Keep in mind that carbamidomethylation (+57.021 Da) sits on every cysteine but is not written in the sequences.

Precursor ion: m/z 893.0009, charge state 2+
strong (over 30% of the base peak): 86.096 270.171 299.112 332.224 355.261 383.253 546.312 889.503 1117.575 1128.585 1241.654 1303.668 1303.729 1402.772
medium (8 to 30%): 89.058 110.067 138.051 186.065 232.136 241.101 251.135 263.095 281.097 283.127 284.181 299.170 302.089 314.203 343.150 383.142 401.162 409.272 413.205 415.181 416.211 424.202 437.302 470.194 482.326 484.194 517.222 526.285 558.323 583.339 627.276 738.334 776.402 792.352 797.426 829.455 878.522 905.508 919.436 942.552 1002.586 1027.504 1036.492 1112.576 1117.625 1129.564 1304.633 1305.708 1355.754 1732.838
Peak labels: no assignments
Call: no reliable match
Precursor neutral mass: 1783.987 Da

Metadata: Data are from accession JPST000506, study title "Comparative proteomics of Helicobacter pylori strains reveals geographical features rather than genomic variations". Sample conditions: organism: Helicobacter pylori. The protease here was trypsin.